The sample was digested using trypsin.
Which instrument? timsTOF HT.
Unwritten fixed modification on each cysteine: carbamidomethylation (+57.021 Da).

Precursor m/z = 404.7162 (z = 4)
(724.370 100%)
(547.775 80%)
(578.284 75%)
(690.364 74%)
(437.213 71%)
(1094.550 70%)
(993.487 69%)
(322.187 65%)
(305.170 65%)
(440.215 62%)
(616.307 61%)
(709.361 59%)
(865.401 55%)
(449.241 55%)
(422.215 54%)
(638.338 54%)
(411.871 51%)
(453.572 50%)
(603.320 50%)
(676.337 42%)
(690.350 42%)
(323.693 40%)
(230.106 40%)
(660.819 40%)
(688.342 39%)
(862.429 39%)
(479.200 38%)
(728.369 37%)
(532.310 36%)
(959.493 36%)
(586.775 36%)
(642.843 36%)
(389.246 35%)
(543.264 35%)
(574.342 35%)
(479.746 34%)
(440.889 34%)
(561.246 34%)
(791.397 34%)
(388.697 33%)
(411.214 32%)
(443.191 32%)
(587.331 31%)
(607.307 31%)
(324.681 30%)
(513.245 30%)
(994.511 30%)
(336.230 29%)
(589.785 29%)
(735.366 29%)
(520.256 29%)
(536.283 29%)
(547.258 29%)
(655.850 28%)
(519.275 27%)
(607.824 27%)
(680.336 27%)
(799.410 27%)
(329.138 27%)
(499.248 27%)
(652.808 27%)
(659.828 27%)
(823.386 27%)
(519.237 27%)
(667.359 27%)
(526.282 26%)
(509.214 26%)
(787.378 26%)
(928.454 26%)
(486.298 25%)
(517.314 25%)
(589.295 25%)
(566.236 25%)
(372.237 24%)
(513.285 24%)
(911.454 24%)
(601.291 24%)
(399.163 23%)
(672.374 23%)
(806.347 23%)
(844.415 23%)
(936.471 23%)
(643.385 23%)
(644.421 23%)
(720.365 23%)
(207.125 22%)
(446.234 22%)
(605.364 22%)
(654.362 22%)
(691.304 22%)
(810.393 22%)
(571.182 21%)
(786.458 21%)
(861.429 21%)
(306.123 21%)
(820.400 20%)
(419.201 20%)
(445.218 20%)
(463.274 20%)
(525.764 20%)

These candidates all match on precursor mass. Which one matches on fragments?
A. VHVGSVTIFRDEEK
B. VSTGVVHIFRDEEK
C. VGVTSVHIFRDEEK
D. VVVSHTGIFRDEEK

It is D, VVVSHTGIFRDEEK. b and y ions matched: 6 for A, 4 for B, 4 for C and 12 for D.

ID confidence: very strong
Assigned peaks:
547.78 y9 2+
1094.55 y9
993.49 y8
440.22 y11 3+
616.31 y10 2+
709.36 y12 2+
676.34 y5
411.21 y10 3+
607.31 y10-H2O 2+
735.37 b13 2+
659.83 y11 2+
823.39 y6
936.47 y7